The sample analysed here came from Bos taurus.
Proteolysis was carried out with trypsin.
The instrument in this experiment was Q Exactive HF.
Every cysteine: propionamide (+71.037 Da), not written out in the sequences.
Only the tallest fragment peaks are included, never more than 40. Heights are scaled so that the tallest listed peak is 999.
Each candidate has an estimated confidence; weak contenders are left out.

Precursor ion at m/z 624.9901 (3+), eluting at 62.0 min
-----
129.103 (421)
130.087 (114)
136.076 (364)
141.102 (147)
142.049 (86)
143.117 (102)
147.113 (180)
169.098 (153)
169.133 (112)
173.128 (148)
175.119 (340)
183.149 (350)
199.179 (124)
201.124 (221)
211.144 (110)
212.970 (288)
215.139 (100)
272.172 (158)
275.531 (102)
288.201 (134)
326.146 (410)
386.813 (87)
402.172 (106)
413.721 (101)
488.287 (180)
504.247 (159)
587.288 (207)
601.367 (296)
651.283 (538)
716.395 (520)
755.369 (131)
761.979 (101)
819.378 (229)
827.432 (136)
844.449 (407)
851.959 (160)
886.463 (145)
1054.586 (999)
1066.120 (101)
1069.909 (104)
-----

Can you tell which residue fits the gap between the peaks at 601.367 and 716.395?
Peak-to-peak difference 115.028; matches aspartate (D), residue mass 115.027.

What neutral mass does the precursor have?
1871.948 Da = 3 × (m/z − 1.00728).

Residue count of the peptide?
17 residues long.

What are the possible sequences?
LSGVM[Oxidation]M[Oxidation]PAPIQDLEALR
How sure: 99%

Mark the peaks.
ion	m/z
internal PA-28	141.10
internal PA	169.10
a2	173.13
y1	175.12
internal PI-28	183.15
b2	201.12
internal PI	211.14
y2	288.20
y7-18(2+)	413.72
y4	488.29
b5	504.25
b6-64	587.29
y5	601.37
b6	651.28
y6	716.40
b8	819.38
y7-17	827.43
y7	844.45
y9	1054.59